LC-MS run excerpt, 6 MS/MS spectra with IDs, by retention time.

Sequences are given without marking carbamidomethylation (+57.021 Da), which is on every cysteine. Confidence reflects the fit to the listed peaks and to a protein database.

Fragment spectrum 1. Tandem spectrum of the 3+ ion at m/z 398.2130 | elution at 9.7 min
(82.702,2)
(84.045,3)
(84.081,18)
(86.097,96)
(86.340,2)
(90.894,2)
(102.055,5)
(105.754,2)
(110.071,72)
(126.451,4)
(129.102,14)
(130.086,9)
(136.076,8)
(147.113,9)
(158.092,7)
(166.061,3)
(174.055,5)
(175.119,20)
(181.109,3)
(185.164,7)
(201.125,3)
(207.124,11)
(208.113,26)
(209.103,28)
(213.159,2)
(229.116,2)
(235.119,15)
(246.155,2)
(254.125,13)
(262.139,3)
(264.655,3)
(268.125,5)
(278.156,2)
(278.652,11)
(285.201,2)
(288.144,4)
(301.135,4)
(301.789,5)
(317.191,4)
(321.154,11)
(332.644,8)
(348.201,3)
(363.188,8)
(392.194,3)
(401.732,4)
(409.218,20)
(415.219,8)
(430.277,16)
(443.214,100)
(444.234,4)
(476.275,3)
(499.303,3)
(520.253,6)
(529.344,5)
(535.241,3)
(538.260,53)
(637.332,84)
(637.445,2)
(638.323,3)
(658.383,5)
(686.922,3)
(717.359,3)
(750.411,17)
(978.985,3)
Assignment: HAPHIVEAYR [firm, 99%]
Explained intensity: 75%; Neutral mass: 1191.617 Da
Fragment matches:
(82.702,2) = unknown
(84.045,3) = Imm-E-18
(84.081,18) = unknown
(86.097,96) = Imm-L/I
(86.340,2) = unknown
(90.894,2) = unknown
(102.055,5) = Imm-E
(105.754,2) = unknown
(110.071,72) = Imm-H
(126.451,4) = unknown
(129.102,14) = unknown
(130.086,9) = unknown
(136.076,8) = Imm-Y
(147.113,9) = unknown
(158.092,7) = y(1)-17
(166.061,3) = unknown
(174.055,5) = unknown
(175.119,20) = y(1)
(181.109,3) = a(2)
(185.164,7) = int(IV-28)
(201.125,3) = int(VE-28)
(207.124,11) = int(PH-28)
(208.113,26) = unknown
(209.103,28) = b(2)
(213.159,2) = int(IV)
(229.116,2) = int(VE)
(235.119,15) = int(PH)
(246.155,2) = unknown
(254.125,13) = unknown
(262.139,3) = unknown
(264.655,3) = unknown
(268.125,5) = unknown
(278.156,2) = unknown
(278.652,11) = b(5)^2
(285.201,2) = unknown
(288.144,4) = b(3)-18
(301.135,4) = unknown
(301.789,5) = unknown
(317.191,4) = unknown
(321.154,11) = y(2)-17
(332.644,8) = unknown
(348.201,3) = int(PHI)
(363.188,8) = unknown
(392.194,3) = y(3)-17
(401.732,4) = unknown
(409.218,20) = y(3)
(415.219,8) = a(4)
(430.277,16) = unknown
(443.214,100) = b(4)
(444.234,4) = y(7)^2
(476.275,3) = unknown
(499.303,3) = unknown
(520.253,6) = y(4)-18
(529.344,5) = unknown
(535.241,3) = unknown
(538.260,53) = y(4)
(637.332,84) = y(5)
(637.445,2) = unknown
(638.323,3) = unknown
(658.383,5) = unknown
(686.922,3) = unknown
(717.359,3) = unknown
(750.411,17) = y(6)
(978.985,3) = unknown

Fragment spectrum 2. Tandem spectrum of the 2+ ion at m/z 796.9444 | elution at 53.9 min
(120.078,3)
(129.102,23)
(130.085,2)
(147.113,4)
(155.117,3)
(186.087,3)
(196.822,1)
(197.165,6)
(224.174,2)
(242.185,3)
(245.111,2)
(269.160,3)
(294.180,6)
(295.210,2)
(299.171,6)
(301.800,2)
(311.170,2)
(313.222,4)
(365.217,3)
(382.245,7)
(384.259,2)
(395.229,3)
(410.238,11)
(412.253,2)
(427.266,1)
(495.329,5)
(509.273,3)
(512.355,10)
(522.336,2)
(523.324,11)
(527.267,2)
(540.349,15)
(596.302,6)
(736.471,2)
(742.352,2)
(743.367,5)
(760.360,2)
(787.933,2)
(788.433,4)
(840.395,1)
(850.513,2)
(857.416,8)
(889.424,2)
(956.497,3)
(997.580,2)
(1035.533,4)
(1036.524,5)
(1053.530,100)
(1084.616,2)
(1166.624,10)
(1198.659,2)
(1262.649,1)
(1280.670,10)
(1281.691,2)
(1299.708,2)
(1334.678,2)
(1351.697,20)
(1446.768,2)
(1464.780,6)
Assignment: KLANLPVNFSNTFK [firm, 99%]
Explained intensity: 89%; Neutral mass: 1591.874 Da
Fragment matches:
(120.078,3) = Imm-F
(129.102,23) = y(1)-18
(130.085,2) = y(1)-17
(147.113,4) = y(1)
(155.117,3) = unknown
(186.087,3) = int(AN)
(196.822,1) = unknown
(197.165,6) = unknown
(224.174,2) = b(2)-18
(242.185,3) = b(2)
(245.111,2) = unknown
(269.160,3) = unknown
(294.180,6) = y(2)
(295.210,2) = b(3)-18
(299.171,6) = int(LAN)
(301.800,2) = unknown
(311.170,2) = int(PVN)
(313.222,4) = b(3)
(365.217,3) = unknown
(382.245,7) = unknown
(384.259,2) = unknown
(395.229,3) = y(3)
(410.238,11) = b(4)-17
(412.253,2) = int(LANL)
(427.266,1) = b(4)
(495.329,5) = unknown
(509.273,3) = y(4)
(512.355,10) = a(5)
(522.336,2) = b(5)-18
(523.324,11) = b(5)-17
(527.267,2) = y(9)^2
(540.349,15) = b(5)
(596.302,6) = y(5)
(736.471,2) = b(7)
(742.352,2) = unknown
(743.367,5) = y(6)
(760.360,2) = unknown
(787.933,2) = precursor-18^2
(788.433,4) = precursor-17^2
(840.395,1) = y(7)-17
(850.513,2) = b(8)
(857.416,8) = y(7)
(889.424,2) = unknown
(956.497,3) = y(8)
(997.580,2) = b(9)
(1035.533,4) = y(9)-18
(1036.524,5) = y(9)-17
(1053.530,100) = y(9)
(1084.616,2) = b(10)
(1166.624,10) = y(10)
(1198.659,2) = b(11)
(1262.649,1) = y(11)-18
(1280.670,10) = y(11)
(1281.691,2) = b(12)-18
(1299.708,2) = b(12)
(1334.678,2) = y(12)-17
(1351.697,20) = y(12)
(1446.768,2) = b(13)
(1464.780,6) = y(13)

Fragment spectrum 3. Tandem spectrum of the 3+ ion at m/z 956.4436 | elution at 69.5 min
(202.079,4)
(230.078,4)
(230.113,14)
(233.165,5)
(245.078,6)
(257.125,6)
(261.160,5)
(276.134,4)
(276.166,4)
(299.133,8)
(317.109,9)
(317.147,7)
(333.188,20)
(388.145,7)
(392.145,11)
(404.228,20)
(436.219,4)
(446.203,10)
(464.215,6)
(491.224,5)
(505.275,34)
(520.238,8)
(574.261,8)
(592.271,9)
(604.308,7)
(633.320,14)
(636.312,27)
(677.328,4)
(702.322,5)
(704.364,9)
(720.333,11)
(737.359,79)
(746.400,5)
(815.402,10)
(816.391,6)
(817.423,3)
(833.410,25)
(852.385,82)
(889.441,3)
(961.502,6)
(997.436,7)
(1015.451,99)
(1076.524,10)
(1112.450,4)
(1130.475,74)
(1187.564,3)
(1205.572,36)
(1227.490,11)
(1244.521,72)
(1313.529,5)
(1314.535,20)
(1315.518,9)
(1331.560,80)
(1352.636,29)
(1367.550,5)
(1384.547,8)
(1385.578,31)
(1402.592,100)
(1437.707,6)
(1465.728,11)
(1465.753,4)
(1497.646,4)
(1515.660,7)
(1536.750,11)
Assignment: TGASFQQLKDEFLASNDYDTMTAGTR [firm, 99%]
Explained intensity: 93%; Neutral mass: 2866.309 Da
Fragment matches:
(202.079,4) = unknown
(230.078,4) = int(ND)
(230.113,14) = b(3)
(233.165,5) = int(FL-28)
(245.078,6) = int(DE)
(257.125,6) = int(QQ)
(261.160,5) = int(FL)
(276.134,4) = int(FQ)
(276.166,4) = y(2)
(299.133,8) = b(4)-18
(317.109,9) = int(SND)
(317.147,7) = b(4)
(333.188,20) = y(3)
(388.145,7) = int(ASND)
(392.145,11) = int(DEF)
(404.228,20) = y(4)
(436.219,4) = a(5)
(446.203,10) = b(5)-18
(464.215,6) = b(5)
(491.224,5) = int(SFQQ)
(505.275,34) = y(5)
(520.238,8) = int(KDEF)
(574.261,8) = b(6)-18
(592.271,9) = b(6)
(604.308,7) = unknown
(633.320,14) = unknown
(636.312,27) = y(6)
(677.328,4) = unknown
(702.322,5) = b(7)-18
(704.364,9) = unknown
(720.333,11) = b(7)
(737.359,79) = y(7)
(746.400,5) = unknown
(815.402,10) = b(8)-18
(816.391,6) = b(8)-17
(817.423,3) = unknown
(833.410,25) = b(8)
(852.385,82) = y(8)
(889.441,3) = unknown
(961.502,6) = b(9)
(997.436,7) = y(9)-18
(1015.451,99) = y(9)
(1076.524,10) = b(10)
(1112.450,4) = y(10)-18
(1130.475,74) = y(10)
(1187.564,3) = b(11)-18
(1205.572,36) = b(11)
(1227.490,11) = y(11)-17
(1244.521,72) = y(11)
(1313.529,5) = y(12)-18
(1314.535,20) = y(12)-17
(1315.518,9) = unknown
(1331.560,80) = y(12)
(1352.636,29) = b(12)
(1367.550,5) = unknown
(1384.547,8) = unknown
(1385.578,31) = y(13)-17
(1402.592,100) = y(13)
(1437.707,6) = unknown
(1465.728,11) = b(13)
(1465.753,4) = unknown
(1497.646,4) = y(14)-18
(1515.660,7) = y(14)
(1536.750,11) = b(14)

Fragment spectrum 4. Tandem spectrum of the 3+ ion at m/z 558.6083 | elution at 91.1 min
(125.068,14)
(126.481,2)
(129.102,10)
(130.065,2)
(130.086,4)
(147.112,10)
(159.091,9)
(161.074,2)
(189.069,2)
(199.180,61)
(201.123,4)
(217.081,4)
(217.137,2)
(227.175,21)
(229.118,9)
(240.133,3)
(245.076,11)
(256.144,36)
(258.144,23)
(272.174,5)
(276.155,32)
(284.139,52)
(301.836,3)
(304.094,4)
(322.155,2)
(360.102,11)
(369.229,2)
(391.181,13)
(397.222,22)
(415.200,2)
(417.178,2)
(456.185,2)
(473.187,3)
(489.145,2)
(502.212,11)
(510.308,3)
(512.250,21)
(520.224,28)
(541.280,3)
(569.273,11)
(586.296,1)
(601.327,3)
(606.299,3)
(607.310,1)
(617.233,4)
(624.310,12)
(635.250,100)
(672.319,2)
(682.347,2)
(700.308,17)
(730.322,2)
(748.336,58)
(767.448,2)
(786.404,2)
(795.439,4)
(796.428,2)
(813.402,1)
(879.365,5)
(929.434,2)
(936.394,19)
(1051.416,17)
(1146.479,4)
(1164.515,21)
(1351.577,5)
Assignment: LLPWLDGMLDEDEK [firm, 99%]
Explained intensity: 88%; Neutral mass: 1672.803 Da
Fragment matches:
(125.068,14) = unknown
(126.481,2) = unknown
(129.102,10) = y(1)-18
(130.065,2) = unknown
(130.086,4) = y(1)-17
(147.112,10) = y(1)
(159.091,9) = Imm-W
(161.074,2) = int(GM-28)
(189.069,2) = int(GM)
(199.180,61) = a(2)
(201.123,4) = int(LD-28)
(217.081,4) = int(DE-28)
(217.137,2) = unknown
(227.175,21) = b(2)
(229.118,9) = int(LD)
(240.133,3) = unknown
(245.076,11) = int(DE)
(256.144,36) = int(PW-28)
(258.144,23) = y(2)-18
(272.174,5) = unknown
(276.155,32) = y(2)
(284.139,52) = int(PW)
(301.836,3) = unknown
(304.094,4) = int(DGM)
(322.155,2) = unknown
(360.102,11) = int(DED)
(369.229,2) = unknown
(391.181,13) = y(3)
(397.222,22) = int(LPW)
(415.200,2) = int(WLD)
(417.178,2) = int(LDGM)
(456.185,2) = unknown
(473.187,3) = int(LDED)
(489.145,2) = int(DEDE)
(502.212,11) = y(4)-18
(510.308,3) = b(4)
(512.250,21) = int(PWLD)
(520.224,28) = y(4)
(541.280,3) = unknown
(569.273,11) = int(PWLDG)
(586.296,1) = unknown
(601.327,3) = unknown
(606.299,3) = unknown
(607.310,1) = unknown
(617.233,4) = unknown
(624.310,12) = unknown
(635.250,100) = y(5)
(672.319,2) = unknown
(682.347,2) = unknown
(700.308,17) = int(PWLDGM)
(730.322,2) = y(6)-18
(748.336,58) = y(6)
(767.448,2) = a(7)
(786.404,2) = unknown
(795.439,4) = b(7)
(796.428,2) = unknown
(813.402,1) = unknown
(879.365,5) = unknown
(929.434,2) = unknown
(936.394,19) = y(8)
(1051.416,17) = y(9)
(1146.479,4) = unknown
(1164.515,21) = y(10)
(1351.577,5) = unknown

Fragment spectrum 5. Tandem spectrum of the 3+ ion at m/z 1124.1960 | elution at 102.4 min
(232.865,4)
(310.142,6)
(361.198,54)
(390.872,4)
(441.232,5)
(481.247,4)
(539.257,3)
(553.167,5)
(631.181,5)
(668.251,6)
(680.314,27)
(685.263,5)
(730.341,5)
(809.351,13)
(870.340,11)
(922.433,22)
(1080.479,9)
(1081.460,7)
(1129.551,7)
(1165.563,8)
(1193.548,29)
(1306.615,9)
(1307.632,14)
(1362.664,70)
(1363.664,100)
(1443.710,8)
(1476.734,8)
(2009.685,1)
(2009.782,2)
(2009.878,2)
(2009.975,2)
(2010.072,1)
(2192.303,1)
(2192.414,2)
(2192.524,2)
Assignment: DSM[Oxidation]AHPTNPIILSENDGSLPTELIEGFDWR [good, 90%]
Explained intensity: 75%; Neutral mass: 3369.566 Da
Fragment matches:
(232.865,4) = unknown
(310.142,6) = unknown
(361.198,54) = y(2)
(390.872,4) = unknown
(441.232,5) = int(LPTE)
(481.247,4) = unknown
(539.257,3) = unknown
(553.167,5) = unknown
(631.181,5) = unknown
(668.251,6) = unknown
(680.314,27) = y(5)
(685.263,5) = unknown
(730.341,5) = unknown
(809.351,13) = y(6)
(870.340,11) = b(8)
(922.433,22) = y(7)
(1080.479,9) = b(10)
(1081.460,7) = unknown
(1129.551,7) = unknown
(1165.563,8) = a(11)
(1193.548,29) = b(11)
(1306.615,9) = unknown
(1307.632,14) = unknown
(1362.664,70) = y(11)
(1363.664,100) = y(11) isotope
(1443.710,8) = unknown
(1476.734,8) = unknown
(2009.685,1) = unknown
(2009.782,2) = unknown
(2009.878,2) = unknown
(2009.975,2) = unknown
(2010.072,1) = unknown
(2192.303,1) = unknown
(2192.414,2) = unknown
(2192.524,2) = unknown

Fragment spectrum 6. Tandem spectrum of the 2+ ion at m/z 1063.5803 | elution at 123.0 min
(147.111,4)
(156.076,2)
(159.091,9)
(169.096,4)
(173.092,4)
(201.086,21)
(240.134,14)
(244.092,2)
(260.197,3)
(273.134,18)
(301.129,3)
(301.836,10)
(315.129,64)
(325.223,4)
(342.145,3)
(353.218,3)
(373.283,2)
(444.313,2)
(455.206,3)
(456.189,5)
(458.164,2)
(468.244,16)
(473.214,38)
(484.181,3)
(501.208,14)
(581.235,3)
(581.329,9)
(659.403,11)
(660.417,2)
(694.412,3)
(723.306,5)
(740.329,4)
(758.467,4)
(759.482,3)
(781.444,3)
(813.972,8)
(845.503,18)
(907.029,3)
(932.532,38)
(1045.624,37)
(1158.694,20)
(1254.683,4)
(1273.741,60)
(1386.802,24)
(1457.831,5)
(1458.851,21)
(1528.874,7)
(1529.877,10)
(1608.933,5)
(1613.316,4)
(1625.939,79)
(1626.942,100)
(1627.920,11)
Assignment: AENWPAAIDILSSVSQALLK [firm, 99%]
Explained intensity: 81%; Neutral mass: 2125.146 Da
Fragment matches:
(147.111,4) = y(1)
(156.076,2) = unknown
(159.091,9) = Imm-W
(169.096,4) = int(PA)
(173.092,4) = a(2)
(201.086,21) = b(2)
(240.134,14) = int(PAA)
(244.092,2) = int(EN)
(260.197,3) = y(2)
(273.134,18) = int(NW-28)
(301.129,3) = int(NW)
(301.836,10) = unknown
(315.129,64) = b(3)
(325.223,4) = unknown
(342.145,3) = unknown
(353.218,3) = unknown
(373.283,2) = y(3)
(444.313,2) = y(4)
(455.206,3) = unknown
(456.189,5) = unknown
(458.164,2) = unknown
(468.244,16) = int(PAAID)
(473.214,38) = unknown
(484.181,3) = b(4)-17
(501.208,14) = b(4)
(581.235,3) = b(5)-17
(581.329,9) = unknown
(659.403,11) = y(6)
(660.417,2) = unknown
(694.412,3) = unknown
(723.306,5) = b(7)-17
(740.329,4) = b(7)
(758.467,4) = y(7)
(759.482,3) = unknown
(781.444,3) = unknown
(813.972,8) = unknown
(845.503,18) = y(8)
(907.029,3) = unknown
(932.532,38) = y(9)
(1045.624,37) = y(10)
(1158.694,20) = y(11)
(1254.683,4) = unknown
(1273.741,60) = y(12)
(1386.802,24) = y(13)
(1457.831,5) = y(14)
(1458.851,21) = unknown
(1528.874,7) = y(15)
(1529.877,10) = y(15) isotope
(1608.933,5) = y(16)-17
(1613.316,4) = unknown
(1625.939,79) = y(16)
(1626.942,100) = y(16) isotope
(1627.920,11) = unknown

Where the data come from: Sample from Sordaria macrospora. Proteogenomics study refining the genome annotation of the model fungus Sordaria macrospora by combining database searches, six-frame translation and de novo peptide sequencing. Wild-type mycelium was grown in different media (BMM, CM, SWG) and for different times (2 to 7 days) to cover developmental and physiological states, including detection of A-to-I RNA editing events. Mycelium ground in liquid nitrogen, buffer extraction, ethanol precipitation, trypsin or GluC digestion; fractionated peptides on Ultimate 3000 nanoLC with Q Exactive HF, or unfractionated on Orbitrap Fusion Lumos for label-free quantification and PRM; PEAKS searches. Conditions of this sample: strain: R19027 (wild type); genotype: wild type; genome: PRJNA391581; material: mycelium; time: 7 days; medium: BMM liquid medium; method: trypsin digestion, pH 8. Digestion enzyme: trypsin.